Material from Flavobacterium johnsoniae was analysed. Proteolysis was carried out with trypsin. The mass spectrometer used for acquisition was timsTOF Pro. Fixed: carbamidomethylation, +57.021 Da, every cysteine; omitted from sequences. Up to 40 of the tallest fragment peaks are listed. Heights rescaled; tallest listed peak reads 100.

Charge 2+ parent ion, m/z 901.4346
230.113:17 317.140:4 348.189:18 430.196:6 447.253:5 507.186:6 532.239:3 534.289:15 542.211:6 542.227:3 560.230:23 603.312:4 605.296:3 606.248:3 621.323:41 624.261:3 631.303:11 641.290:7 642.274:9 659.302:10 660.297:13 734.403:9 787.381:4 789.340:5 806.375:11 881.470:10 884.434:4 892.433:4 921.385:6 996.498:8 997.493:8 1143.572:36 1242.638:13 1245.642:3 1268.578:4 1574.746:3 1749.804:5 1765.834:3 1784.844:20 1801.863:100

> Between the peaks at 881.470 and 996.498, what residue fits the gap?
Measured gap 115.028 versus residue mass 115.027: a match to aspartate (D).

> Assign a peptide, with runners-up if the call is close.
TQSNEVFDFLSSVSNK (0.99)

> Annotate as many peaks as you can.
y(3)	348.189
y(4)	447.253
y(5)	534.289
y(6)	621.323
y(7)	734.403
y(8)	881.470
y(9)	996.498
y(10)	1143.572
y(11)	1242.638
b(2)	230.113
b(3)	317.140
b(5)	560.230
b(6)	659.302
b(7)	806.375
b(8)	921.385
b(11)	1268.578
y(6)-H2O	603.312
b(5)-H2O	542.227
b(6)-H2O	641.290
b(6)-NH3	642.274
b(7)-NH3	789.340
a(5)	532.239
a(6)	631.303
p-H2O^2+	892.433
p	1801.863
internal-SNEV	430.196
y(9) iso1	997.493

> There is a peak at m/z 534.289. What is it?
The annotation at m/z 534.289 is y(5), which stands for the last 5 residues (SVSNK), charge 1+.

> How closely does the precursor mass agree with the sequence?
The theoretical m/z is 901.4338, which gives an error of +0.9 ppm.

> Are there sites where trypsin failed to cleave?
Count: 0.

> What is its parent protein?
Aconitate hydratase A (SAMN05444388_11334, A0A1M5U8C6), residues 113 to 128 (not unique: other genes encoding it, 1).